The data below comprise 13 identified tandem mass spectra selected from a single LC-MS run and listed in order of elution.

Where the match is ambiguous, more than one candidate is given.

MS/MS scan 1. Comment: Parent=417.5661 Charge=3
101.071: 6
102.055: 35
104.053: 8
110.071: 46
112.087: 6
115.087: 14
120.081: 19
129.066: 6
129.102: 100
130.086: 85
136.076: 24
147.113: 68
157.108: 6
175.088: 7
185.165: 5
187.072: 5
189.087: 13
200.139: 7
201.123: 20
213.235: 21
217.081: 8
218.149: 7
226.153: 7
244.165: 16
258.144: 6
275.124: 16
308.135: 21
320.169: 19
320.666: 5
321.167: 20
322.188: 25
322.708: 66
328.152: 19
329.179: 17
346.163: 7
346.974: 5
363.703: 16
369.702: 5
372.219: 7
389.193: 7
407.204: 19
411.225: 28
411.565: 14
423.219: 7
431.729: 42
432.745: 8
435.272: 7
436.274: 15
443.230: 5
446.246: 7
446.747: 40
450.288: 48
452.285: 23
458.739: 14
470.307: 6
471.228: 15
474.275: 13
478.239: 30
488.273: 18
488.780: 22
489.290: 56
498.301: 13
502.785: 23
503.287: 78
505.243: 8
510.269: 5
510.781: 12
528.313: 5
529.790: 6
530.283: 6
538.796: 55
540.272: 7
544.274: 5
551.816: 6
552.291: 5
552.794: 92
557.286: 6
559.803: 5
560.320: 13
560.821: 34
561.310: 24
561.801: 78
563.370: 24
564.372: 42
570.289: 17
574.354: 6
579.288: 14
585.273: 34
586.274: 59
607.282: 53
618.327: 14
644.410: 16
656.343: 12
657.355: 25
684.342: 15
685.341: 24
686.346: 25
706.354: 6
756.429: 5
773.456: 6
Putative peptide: RYSAEVRLEK, near certain, 99%
Modified residues: none
Chemical formula: C54H91N17O17
Residues the ladder does not order: R1-Y2
Identified fragments: imm E 102.06, imm R-NH3 112.09, y1-H2O+ 129.10, y1-NH3+ 130.09, imm Y 136.08, y1+ 147.11, y2-H2O+ 258.14, b2+ 320.17, y5++ 322.71, y3-NH3+ 372.22, b3-H2O+ 389.19, b3+ 407.20, precursor-H2O+++ 411.57, b7-NH3++ 423.22, b7++ 431.73, b4+ 478.24, b8++ 488.27, int EVRL 498.30, y4-NH3+ 528.31, y9-H2O++ 538.80, b9-NH3++ 544.27, b9++ 552.79, a5+ 579.29, b5+ 607.28, y5+ 644.41, b6+ 706.35, y6-NH3+ 756.43, y6+ 773.46

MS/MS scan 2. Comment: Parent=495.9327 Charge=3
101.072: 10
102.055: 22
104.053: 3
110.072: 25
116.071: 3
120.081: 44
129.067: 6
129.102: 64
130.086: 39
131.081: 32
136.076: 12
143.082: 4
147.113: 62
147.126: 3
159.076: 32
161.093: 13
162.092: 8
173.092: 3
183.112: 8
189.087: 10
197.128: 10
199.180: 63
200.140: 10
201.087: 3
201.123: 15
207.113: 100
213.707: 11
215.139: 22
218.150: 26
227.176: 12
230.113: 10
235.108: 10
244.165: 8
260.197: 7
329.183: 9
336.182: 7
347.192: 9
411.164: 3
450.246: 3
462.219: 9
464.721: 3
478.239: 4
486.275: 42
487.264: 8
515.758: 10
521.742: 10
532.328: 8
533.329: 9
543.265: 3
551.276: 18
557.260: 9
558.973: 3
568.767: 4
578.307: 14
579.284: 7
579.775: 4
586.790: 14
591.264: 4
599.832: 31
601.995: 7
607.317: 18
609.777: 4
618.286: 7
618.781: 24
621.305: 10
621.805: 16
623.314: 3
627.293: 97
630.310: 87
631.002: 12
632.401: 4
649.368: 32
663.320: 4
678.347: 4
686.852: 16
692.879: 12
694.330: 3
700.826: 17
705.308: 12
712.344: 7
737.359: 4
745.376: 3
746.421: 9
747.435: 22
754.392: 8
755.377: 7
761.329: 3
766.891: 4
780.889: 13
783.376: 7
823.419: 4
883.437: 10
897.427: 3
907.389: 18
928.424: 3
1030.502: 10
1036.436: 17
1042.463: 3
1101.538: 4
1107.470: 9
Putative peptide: IISAAFEERHNAK, near certain, 99%
Modified residues: none
Chemical formula: C65H104N20O20
Residues the ladder does not order: E8-N11
Identified fragments: imm E 102.06, imm H 110.07, imm F 120.08, y1-H2O+ 129.10, y1-NH3+ 130.09, y1+ 147.11, a2+ 199.18, y2-H2O+ 200.14, y2-NH3+ 201.12, y2+ 218.15, b2+ 227.18, int SAA 230.11, y8++ 515.76, y9++ 551.28, y10++ 586.79, y11-H2O++ 621.31, y11++ 630.31, y12++ 686.85, y6+ 754.39, y7+ 883.44, y8+ 1030.50, y9+ 1101.54

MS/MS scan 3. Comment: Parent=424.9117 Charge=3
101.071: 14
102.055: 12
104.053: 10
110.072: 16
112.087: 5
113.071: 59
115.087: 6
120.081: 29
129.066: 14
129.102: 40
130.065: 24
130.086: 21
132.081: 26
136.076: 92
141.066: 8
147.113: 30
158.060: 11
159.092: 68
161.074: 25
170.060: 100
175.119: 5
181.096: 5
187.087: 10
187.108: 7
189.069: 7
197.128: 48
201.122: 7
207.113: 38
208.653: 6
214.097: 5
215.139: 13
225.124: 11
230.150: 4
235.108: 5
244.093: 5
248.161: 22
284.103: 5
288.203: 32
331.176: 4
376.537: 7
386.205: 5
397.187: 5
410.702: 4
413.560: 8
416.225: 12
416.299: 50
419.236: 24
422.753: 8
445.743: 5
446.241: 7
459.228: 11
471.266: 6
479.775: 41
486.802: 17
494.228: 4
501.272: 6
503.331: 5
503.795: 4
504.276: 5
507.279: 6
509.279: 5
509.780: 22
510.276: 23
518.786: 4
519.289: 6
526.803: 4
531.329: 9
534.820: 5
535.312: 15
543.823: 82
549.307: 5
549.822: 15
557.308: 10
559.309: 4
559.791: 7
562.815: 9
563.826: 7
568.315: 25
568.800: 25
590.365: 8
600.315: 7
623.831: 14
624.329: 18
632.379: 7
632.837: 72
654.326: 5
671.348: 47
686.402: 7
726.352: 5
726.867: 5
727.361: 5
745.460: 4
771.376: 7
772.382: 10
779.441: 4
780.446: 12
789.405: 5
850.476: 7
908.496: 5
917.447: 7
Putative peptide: WNARITDLRK, near certain, 99%
Modified residues: none
Chemical formula: C56H93N19O15
Residues the ladder does not order: A3-R4, L8-R9
Identified fragments: imm R-NH3 112.09, y1-H2O+ 129.10, y1-NH3+ 130.09, y1+ 147.11, imm W 159.09, y3++ 208.65, b2-NH3+ 284.10, y3+ 416.30, precursor-NH3+++ 419.24, y8++ 486.80, y4+ 531.33, y9-H2O++ 534.82, y9-NH3++ 535.31, y9++ 543.82, b5-NH3+ 624.33, y5+ 632.38, y6+ 745.46

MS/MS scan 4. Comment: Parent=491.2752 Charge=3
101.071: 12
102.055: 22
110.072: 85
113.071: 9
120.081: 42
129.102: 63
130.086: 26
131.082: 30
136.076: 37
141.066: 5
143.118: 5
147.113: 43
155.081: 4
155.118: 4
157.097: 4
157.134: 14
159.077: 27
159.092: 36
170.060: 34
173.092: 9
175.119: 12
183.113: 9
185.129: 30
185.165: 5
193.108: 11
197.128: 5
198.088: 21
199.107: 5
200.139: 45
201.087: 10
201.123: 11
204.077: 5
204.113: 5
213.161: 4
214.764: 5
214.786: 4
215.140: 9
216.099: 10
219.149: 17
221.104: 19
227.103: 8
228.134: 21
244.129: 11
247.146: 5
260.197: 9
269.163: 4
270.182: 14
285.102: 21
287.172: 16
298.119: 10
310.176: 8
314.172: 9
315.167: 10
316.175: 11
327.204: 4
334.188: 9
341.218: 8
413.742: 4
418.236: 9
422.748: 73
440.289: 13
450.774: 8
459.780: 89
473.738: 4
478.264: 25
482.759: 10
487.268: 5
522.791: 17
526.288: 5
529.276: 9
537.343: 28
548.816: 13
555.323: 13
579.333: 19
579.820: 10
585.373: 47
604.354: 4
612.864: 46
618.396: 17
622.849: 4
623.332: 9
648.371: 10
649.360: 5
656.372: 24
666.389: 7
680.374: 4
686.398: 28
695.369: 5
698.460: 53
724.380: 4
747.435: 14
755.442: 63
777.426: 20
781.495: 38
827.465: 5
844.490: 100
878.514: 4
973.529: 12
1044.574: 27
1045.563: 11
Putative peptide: ASGVIAEPETTRIK, near certain, 99%
Modified residues: none
Chemical formula: C63H110N18O22
Residues the ladder does not order: A1-S2, T10-R12
Identified fragments: imm E 102.06, y1-H2O+ 129.10, y1-NH3+ 130.09, a2+ 131.08, b2-H2O+ 141.07, y1+ 147.11, b2+ 159.08, b3-H2O+ 198.09, y3-NH3++ 200.14, b3+ 216.10, int SGV 244.13, y2+ 260.20, int GVI 270.18, a4+ 287.17, int IAE 314.17, b4+ 315.17, int GVIA 341.22, y7-H2O++ 413.74, y7++ 422.75, y8-H2O++ 478.26, y8++ 487.27, y9++ 522.79, y10++ 579.33, y5+ 618.40, y12-H2O++ 648.37, y6+ 747.44, y7-NH3+ 827.47, y7+ 844.49, y8+ 973.53, y9+ 1044.57

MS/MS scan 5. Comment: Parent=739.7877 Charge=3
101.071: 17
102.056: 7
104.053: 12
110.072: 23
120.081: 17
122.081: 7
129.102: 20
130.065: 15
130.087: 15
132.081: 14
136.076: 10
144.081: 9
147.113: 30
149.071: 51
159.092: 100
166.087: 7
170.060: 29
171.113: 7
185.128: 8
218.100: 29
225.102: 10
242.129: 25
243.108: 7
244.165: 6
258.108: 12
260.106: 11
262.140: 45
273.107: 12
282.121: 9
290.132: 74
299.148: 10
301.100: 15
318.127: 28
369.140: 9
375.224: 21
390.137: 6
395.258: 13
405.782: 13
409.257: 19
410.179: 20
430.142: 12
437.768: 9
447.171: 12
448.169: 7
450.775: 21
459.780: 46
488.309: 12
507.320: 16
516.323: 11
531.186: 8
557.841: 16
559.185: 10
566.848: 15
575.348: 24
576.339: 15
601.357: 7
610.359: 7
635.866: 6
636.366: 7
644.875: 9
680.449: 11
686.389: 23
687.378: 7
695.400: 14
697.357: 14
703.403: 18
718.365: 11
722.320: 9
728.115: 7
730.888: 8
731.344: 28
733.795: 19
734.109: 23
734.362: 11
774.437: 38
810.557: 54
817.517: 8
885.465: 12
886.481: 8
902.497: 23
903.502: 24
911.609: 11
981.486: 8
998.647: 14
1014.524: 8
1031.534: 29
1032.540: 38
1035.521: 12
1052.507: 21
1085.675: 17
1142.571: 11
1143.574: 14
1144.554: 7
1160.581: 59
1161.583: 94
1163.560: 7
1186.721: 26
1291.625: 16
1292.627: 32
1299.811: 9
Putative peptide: LSRLPLHTLTSSTPVVLVRK, very likely, 90%
Modified residues: none
Chemical formula: C100H177N29O27
Residues the ladder does not order: L1-L6, P14-R19
Identified fragments: imm H 110.07, y1-H2O+ 129.10, y1-NH3+ 130.09, y1+ 147.11, y7++ 405.78, b7++ 409.26, b8-H2O++ 450.78, b8++ 459.78, b9-H2O++ 507.32, b9++ 516.32, b10-H2O++ 557.84, b10++ 566.85, b11-H2O++ 601.36, b11++ 610.36, b12-H2O++ 644.88, b6+ 680.45, b13-H2O++ 695.40, precursor-H2O+++ 733.80, precursor-NH3+++ 734.11, y7+ 810.56, b7+ 817.52, y8+ 911.61, y9+ 998.65, y10+ 1085.68, y11+ 1186.72, y12+ 1299.81

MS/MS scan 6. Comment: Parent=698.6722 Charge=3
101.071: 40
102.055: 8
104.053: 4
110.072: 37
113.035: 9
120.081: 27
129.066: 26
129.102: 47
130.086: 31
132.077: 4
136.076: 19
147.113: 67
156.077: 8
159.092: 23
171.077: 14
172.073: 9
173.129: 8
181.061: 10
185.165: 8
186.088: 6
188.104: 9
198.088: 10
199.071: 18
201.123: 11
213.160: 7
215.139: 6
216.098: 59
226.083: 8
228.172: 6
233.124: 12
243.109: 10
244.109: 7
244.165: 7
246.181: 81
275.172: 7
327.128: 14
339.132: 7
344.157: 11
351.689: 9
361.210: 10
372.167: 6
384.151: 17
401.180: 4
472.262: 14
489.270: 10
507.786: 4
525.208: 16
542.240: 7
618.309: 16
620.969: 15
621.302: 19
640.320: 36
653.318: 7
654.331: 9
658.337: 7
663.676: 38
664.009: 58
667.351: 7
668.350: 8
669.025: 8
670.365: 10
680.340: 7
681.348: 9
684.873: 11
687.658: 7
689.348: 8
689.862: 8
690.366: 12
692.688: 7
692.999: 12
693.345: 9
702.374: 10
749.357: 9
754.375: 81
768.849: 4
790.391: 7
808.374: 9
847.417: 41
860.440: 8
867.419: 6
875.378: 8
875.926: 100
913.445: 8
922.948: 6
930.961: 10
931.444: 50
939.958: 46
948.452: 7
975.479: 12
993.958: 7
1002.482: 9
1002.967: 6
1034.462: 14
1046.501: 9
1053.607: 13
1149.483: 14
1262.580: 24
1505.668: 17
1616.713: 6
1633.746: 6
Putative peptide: TNQGWLDSSRSLMEQDVK, near certain, 99%
Modified residues: none
Chemical formula: C87H140N26O32S
Residues the ladder does not order: T1-N2, L6-D7, S8-L12
Identified fragments: imm Q 101.07, imm E 102.06, imm M 104.05, y1-H2O+ 129.10, y1-NH3+ 130.09, y1+ 147.11, imm W 159.09, int SL-CO 173.13, int QG 186.09, a2+ 188.10, b2-H2O+ 198.09, b2-NH3+ 199.07, int SL 201.12, b2+ 216.10, y2-H2O+ 228.17, int NQ 243.11, int GW 244.11, y2+ 246.18, b3-NH3+ 327.13, b3+ 344.16, y3+ 361.21, int QGW 372.17, b4-NH3+ 384.15, b4+ 401.18, y4+ 489.27, y5+ 618.31, y11++ 640.32, precursor-NH3+++ 693.00, y6+ 749.36, y13++ 754.38, y14++ 847.42, y15-NH3++ 867.42, y15++ 875.93, y16++ 939.96

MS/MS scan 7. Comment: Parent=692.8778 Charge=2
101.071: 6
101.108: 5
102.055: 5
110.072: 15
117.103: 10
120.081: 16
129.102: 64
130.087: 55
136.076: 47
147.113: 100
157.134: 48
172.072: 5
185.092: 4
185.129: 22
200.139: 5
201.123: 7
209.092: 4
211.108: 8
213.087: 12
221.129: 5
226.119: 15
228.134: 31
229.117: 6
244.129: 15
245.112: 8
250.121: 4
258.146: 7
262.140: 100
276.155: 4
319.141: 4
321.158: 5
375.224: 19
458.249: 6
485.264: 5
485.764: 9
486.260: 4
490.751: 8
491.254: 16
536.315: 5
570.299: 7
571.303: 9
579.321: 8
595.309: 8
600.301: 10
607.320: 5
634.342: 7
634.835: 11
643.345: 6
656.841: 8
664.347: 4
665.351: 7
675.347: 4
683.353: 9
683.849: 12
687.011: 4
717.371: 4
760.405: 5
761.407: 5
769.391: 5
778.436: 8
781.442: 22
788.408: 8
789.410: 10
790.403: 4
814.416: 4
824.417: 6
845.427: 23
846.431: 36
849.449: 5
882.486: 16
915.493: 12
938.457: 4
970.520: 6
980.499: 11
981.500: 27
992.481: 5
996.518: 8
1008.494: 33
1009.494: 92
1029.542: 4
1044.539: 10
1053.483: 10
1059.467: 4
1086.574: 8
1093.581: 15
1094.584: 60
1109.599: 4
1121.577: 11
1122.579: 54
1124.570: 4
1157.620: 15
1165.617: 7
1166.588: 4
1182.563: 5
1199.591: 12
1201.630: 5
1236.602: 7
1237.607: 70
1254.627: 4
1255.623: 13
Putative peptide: VQLEHLEFLEK, near certain, 99%
Modified residues: none
Chemical formula: C64H101N15O19
Residues the ladder does not order: none
Identified fragments: imm Q 101.07, imm K 101.11, imm E 102.06, imm H 110.07, imm F 120.08, y1-H2O+ 129.10, y1-NH3+ 130.09, y1+ 147.11, a2+ 200.14, b2-NH3+ 211.11, b2+ 228.13, y2-H2O+ 258.15, y2+ 276.16, y7++ 458.25, a5+ 579.32, b5+ 607.32, y10-H2O++ 634.34, y10-NH3++ 634.84, y10++ 643.35, y5+ 665.35, y6-NH3+ 761.41, y6+ 778.44, b7+ 849.45, y7+ 915.49, b8+ 996.52, y8+ 1044.54, b9+ 1109.60, y9+ 1157.62

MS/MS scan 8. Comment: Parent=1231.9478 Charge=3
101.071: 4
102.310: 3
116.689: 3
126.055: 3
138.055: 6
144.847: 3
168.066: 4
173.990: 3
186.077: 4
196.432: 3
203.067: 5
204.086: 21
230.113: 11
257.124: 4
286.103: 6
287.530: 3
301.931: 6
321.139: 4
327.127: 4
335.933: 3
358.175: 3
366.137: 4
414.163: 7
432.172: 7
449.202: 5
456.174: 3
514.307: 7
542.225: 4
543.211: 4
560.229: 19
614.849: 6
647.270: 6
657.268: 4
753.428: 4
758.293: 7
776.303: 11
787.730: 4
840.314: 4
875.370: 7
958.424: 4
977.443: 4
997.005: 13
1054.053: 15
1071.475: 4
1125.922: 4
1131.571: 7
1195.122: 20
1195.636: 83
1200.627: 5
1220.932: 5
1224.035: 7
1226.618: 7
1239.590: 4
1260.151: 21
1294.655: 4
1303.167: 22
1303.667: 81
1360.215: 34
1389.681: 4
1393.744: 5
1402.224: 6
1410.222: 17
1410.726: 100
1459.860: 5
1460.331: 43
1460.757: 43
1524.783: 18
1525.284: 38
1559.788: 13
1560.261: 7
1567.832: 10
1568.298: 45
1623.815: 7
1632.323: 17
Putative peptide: SDTQQSEVTLSEPSVLSSTSQFQAEPVEGRRVSK, very likely, 90%
Modified residues: none
Chemical formula: C154H253N45O60
Residues the ladder does not order: S1-D2, T3-Q4, T9-L10, S11-E12, P13-L16, S17-E25, P26-K34
Identified fragments: imm Q 101.07, b2+ 203.07, b3-H2O+ 286.10, b4-H2O+ 414.16, b4+ 432.17, y9++ 514.31, b5-H2O+ 542.23, b5-NH3+ 543.21, b5+ 560.23, b6+ 647.27, b7-H2O+ 758.29, b7+ 776.30, b8+ 875.37, b9-H2O+ 958.42, y18++ 997.01, b10-H2O+ 1071.48, y22++ 1195.12, y24-NH3++ 1294.66, y24++ 1303.17, y26++ 1410.22, y29++ 1567.83

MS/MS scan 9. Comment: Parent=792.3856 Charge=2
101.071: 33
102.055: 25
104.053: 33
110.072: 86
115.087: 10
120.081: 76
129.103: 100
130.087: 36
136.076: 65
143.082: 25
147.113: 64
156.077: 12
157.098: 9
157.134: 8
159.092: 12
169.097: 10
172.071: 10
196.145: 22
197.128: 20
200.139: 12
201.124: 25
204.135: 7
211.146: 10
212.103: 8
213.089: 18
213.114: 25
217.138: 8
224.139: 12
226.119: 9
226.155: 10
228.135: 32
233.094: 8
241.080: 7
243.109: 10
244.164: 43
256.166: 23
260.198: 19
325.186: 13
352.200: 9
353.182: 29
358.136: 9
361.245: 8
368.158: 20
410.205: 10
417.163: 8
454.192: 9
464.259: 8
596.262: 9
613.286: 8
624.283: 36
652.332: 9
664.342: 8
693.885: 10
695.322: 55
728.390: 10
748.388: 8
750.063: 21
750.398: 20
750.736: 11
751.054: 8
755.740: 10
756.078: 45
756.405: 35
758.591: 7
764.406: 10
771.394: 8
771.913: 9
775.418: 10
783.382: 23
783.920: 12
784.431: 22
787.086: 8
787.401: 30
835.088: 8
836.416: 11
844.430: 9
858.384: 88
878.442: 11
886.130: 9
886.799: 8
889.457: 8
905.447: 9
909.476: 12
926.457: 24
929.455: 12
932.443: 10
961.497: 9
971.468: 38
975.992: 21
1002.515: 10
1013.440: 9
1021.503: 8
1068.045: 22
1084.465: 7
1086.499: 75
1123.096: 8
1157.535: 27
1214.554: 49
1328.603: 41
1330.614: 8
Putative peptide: AALNGADIYAGCCTLK, near certain, 99%
Modified residues: none
Chemical formula: C67H110N18O22S2
Residues the ladder does not order: G11-C12
Identified fragments: a2+ 115.09, y1-H2O+ 129.10, y1-NH3+ 130.09, imm Y 136.08, b2+ 143.08, y1+ 147.11, int NGA 243.11, b3+ 256.17, y2+ 260.20, b4-H2O+ 352.20, b4-NH3+ 353.18, int NGAD 358.14, y3+ 361.25, b5-NH3+ 410.21, y4+ 464.26, b7-NH3+ 596.26, b7+ 613.29, y6+ 624.28, y7+ 695.32, precursor-H2O++ 783.38, y8+ 858.38, y9+ 971.47, y10+ 1086.50, y11+ 1157.54, y12+ 1214.55, y13+ 1328.60

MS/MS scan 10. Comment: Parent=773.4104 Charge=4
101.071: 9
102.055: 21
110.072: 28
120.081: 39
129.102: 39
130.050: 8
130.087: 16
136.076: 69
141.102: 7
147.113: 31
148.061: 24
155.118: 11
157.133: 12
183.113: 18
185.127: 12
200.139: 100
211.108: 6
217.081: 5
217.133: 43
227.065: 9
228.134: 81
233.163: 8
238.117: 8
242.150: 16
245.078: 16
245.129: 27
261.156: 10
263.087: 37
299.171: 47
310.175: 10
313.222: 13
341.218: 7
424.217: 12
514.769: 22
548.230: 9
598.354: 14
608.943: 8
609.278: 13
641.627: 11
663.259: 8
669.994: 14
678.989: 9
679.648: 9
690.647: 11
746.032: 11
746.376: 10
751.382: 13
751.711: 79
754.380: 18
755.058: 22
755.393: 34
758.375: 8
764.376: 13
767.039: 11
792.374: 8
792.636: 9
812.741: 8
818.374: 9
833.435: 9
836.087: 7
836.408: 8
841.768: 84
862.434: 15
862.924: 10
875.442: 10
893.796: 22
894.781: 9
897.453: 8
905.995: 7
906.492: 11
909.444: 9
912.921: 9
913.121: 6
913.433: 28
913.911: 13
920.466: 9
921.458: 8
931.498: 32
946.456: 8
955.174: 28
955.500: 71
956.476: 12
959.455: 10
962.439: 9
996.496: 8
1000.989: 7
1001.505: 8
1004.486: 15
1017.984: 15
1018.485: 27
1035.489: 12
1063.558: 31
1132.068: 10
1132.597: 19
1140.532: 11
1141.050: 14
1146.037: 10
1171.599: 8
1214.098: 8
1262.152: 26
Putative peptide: NLALGVPYHGEEPLALRHAICEIAVNYK, very likely, 90%
Modified residues: none
Chemical formula: C140H220N38O39S
Residues the ladder does not order: N1-L2, G5-V6, P7-Y8, G10-E12, P13-V25
Identified fragments: imm E 102.06, imm H 110.07, y1-H2O+ 129.10, y1-NH3+ 130.09, imm Y 136.08, y1+ 147.11, a2+ 200.14, b2-NH3+ 211.11, b2+ 228.13, int ALG 242.15, b3+ 299.17, y2+ 310.18, int ALGV 341.22, y3+ 424.22, y20+++ 755.06, y20+++ M+1 755.39, y22+++ 841.77, y24+++ 893.80, y16++ 906.00, y16++ M+1 906.49, y8-H2O+ 921.46, y25+++ 931.50, y26+++ 955.17, y19++ 1063.56, y20++ 1132.07, y22++ 1262.15

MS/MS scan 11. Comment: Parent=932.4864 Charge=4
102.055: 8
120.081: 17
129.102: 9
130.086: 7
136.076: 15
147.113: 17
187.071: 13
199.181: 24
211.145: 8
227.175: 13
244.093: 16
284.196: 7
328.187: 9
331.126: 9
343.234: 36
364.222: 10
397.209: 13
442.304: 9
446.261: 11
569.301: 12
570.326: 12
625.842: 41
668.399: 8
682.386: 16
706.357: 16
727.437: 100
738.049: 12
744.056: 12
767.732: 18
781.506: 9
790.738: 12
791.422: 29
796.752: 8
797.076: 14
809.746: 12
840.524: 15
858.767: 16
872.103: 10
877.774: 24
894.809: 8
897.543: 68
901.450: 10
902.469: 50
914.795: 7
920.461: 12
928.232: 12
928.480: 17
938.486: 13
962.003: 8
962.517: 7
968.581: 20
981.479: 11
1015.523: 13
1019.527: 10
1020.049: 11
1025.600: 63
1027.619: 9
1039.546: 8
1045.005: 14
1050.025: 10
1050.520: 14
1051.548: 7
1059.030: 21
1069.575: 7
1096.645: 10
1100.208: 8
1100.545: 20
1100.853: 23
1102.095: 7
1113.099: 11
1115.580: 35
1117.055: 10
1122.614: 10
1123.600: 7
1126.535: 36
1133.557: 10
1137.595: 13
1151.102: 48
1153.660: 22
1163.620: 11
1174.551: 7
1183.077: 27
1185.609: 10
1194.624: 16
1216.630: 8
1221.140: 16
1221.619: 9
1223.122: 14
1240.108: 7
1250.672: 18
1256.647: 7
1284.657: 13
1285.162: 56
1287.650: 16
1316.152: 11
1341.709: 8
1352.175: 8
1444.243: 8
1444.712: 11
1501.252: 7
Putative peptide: [Acetyl]-GTPGEGLGRCSHALIRGVPESLASGEGAGAGLPALDLAK, very likely, 90%
Modified residues: acetylation on the N-terminus
Chemical formula: C159H264N48O53S
Residues the ladder does not order: G1-V18, P19-E20, P33-L35, D36-A38
Identified fragments: imm E 102.06, y1-H2O+ 129.10, y1-NH3+ 130.09, y1+ 147.11, int GE 187.07, int LI-CO 199.18, int LP 211.15, int LI 227.18, int GEG 244.09, int SGEG 331.13, y7++ 364.22, int PALD 397.21, y4+ 446.26, b21+++ 706.36, y7+ 727.44, b22+++ 744.06, b23+++ 767.73, b24+++ 796.75, y8+ 840.52, b26+++ 858.77, b27+++ 877.77, y9+ 897.54, b28+++ 901.45, b18++ 902.47, b29+++ 920.46, precursor-NH3++++ 928.23, precursor-NH3++++ M+1 928.48, y21++ 962.52, y10+ 968.58, b20++ 1015.52, y11+ 1025.60, b21-H2O++ 1050.03, b21-NH3++ 1050.52, b21++ 1059.03, y12+ 1096.65, b22++ 1115.58, b23++ 1151.10, y13+ 1153.66, b24-H2O++ 1185.61, b24++ 1194.62, b25++ 1223.12, b26++ 1287.65, b27++ 1316.15

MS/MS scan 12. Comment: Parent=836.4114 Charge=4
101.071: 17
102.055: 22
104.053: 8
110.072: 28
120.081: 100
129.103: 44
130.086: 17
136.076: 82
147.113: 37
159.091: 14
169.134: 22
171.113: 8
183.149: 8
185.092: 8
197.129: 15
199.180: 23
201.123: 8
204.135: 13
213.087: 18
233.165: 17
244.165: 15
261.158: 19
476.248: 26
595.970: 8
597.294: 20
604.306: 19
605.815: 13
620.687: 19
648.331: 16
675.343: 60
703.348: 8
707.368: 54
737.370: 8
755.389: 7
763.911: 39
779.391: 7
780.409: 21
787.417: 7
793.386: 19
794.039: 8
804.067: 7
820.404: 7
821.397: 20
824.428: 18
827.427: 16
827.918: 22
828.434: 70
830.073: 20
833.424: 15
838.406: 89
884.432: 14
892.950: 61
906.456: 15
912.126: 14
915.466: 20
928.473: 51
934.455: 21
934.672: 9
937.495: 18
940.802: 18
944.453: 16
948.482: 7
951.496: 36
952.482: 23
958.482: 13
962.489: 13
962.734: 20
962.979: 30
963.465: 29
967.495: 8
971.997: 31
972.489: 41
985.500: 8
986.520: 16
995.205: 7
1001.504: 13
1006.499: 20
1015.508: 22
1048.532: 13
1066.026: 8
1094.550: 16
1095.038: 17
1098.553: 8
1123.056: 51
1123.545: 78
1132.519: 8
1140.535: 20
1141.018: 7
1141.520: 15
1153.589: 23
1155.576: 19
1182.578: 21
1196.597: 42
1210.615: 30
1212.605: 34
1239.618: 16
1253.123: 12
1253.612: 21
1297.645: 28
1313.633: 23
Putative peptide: [Acetyl]-MNVRRVESISAQLEEASSTGGFLYAQNNTK, very likely, 90%
Modified residues: acetylation on the N-terminus
Chemical formula: C141H228N42O50S
Residues the ladder does not order: M1-Q12, N27-T29
Identified fragments: imm Q 101.07, imm E 102.06, imm M 104.05, imm F 120.08, y1-H2O+ 129.10, y1-NH3+ 130.09, imm Y 136.08, y1+ 147.11, int SI 201.12, int FL-CO 233.17, int FL 261.16, y4+ 476.25, y5+ 604.31, b17+++ 648.33, y6+ 675.34, b12++ 707.37, b13-NH3++ 755.39, b13++ 763.91, y7-H2O+ 820.40, b14++ 828.43, y7+ 838.41, b15-NH3++ 884.43, b15++ 892.95, b16++ 928.47, y8-NH3+ 934.46, y8+ 951.50, b17-H2O++ 962.98, b17-NH3++ 963.47, b17++ 972.00, b18-H2O++ 1006.50, b18++ 1015.51, b19++ 1066.03, b20++ 1094.55, y9+ 1098.55, b21++ 1123.06, y10+ 1155.58, b22++ 1196.60, y11+ 1212.61, b23++ 1253.12, y12+ 1313.63

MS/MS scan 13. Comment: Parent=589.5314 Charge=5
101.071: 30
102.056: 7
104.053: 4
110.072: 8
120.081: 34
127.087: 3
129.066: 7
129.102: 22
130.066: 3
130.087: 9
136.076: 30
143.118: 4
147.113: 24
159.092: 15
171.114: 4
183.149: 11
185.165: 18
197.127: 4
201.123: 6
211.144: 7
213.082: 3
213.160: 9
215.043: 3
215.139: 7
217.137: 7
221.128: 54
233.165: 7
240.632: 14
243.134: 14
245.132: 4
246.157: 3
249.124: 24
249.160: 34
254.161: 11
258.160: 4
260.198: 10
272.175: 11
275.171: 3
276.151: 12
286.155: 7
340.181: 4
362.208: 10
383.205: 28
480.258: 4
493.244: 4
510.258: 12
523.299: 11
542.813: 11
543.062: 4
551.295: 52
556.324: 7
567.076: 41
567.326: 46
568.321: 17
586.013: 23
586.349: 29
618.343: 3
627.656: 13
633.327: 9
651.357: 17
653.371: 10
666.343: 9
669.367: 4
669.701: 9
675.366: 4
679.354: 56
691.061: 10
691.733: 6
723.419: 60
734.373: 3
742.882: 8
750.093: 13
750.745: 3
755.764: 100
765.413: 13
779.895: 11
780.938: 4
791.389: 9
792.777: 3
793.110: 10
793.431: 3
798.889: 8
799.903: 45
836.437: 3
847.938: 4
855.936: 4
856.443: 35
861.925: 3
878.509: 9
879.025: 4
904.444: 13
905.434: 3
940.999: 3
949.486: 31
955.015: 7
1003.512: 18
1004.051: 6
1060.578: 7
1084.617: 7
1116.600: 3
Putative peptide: RPEPAQPPISDARSDLLAAIRMGIQLK, very likely, 90%
Modified residues: none
Chemical formula: C128H219N39O38S
Residues the ladder does not order: R1-P2, S10-D11, A12-Q25
Identified fragments: imm Q 101.07, imm E 102.06, imm M 104.05, y1-H2O+ 129.10, y1-NH3+ 130.09, y1+ 147.11, b4++ 240.63, b2+ 254.16, y2+ 260.20, b5++ 276.15, b6++ 340.18, b3+ 383.21, b4+ 480.26, int PPISD 510.26, a5+ 523.30, b5+ 551.30, y16+++ 586.01, y16+++ M+1 586.35, a6+ 651.36, y18+++ 653.37, b6+ 679.35, y19+++ 691.06, y20+++ 723.42, b14-H2O++ 742.88, y21+++ 755.76, b18-NH3++ 949.49, y20++ 1084.62

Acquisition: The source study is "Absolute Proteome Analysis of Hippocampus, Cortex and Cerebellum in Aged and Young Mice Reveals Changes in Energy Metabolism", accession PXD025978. The sample was sourced from Mus musculus. The proteins underwent trypsin digestion. The instrument was Q Exactive HF, and the fragmentation method was HCD.